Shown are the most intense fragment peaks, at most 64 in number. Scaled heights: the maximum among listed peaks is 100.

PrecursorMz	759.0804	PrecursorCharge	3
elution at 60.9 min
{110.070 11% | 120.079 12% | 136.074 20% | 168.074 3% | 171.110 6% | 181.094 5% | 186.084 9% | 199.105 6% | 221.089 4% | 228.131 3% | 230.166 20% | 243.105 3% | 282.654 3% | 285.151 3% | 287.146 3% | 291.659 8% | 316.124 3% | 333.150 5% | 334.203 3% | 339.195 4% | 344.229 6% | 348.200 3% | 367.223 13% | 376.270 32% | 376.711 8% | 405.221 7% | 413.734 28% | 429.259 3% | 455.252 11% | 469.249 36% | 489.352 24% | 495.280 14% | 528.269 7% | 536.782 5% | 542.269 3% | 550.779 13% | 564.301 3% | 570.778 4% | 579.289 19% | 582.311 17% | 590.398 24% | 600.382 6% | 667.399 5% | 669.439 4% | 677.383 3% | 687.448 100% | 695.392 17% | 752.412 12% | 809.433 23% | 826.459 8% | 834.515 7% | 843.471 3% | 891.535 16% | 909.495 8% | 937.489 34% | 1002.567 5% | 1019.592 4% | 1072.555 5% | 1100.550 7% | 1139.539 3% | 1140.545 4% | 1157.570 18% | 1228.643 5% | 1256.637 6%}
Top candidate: (+229.16)-HQSLGGQYGVQGFPTIK(+229.16)
Confidence: 99%
Runners-up: none
PTMs: a TMT 6/10/11-plex tag on the N-terminus and a TMT 6/10/11-plex tag on K17
Precursor error: -14.6 ppm
Matched intensity: 88%
Cleavages seen: 16 of 16
Taxon: Mus musculus
Neutral mass: 2274.219 Da
Residues whose order the peaks leave open: none
Fragment annotation: {"110.070": "imm. H", "120.079": "imm. F", "136.074": "imm. Y", "171.110": "int LG", "181.094": "int PT-H2O", "186.084": "int GQ", "199.105": "int PT", "221.089": "int YG", "228.131": "int VQ", "230.166": "cleaved tag", "243.105": "int GGQ", "282.654": "b3-H2O++", "285.151": "int GVQ", "291.659": "b3++", "333.150": "int QGF", "339.195": "b4-H2O++", "344.229": "y4++", "348.200": "b4++", "367.223": "b1+", "376.270": "y1+", "376.711": "b5++", "405.221": "b6++", "469.249": "b7++", "489.352": "y2+", "495.280": "b2+", "542.269": "b8-NH3++", "550.779": "b8++", "564.301": "b3-H2O+", "570.778": "b9-NH3++", "579.289": "b9++", "582.311": "b3+", "590.398": "y3+", "667.399": "a4+", "669.439": "y4-H2O+", "677.383": "b4-H2O+", "687.448": "y4+", "695.392": "b4+", "752.412": "b5+", "809.433": "b6+", "834.515": "y5+", "891.535": "y6+", "909.495": "a7+", "937.489": "b7+", "1002.567": "y7-NH3+", "1019.592": "y7+", "1072.555": "a8+", "1100.550": "b8+", "1140.545": "b9-NH3+", "1157.570": "b9+", "1228.643": "a10+", "1256.637": "b10+"}

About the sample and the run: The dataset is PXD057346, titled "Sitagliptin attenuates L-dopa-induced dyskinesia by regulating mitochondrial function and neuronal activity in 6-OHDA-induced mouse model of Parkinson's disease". Species sampled: Mus musculus. Experimental condition: run type: fraction series; material: striatum; mixed conditions: vehicle + L-dopa and sitagliptin + L-dopa; fraction: fraction 07. Protease used: trypsin. Mass spectrometer Orbitrap Exploris 240, fragmentation HCD.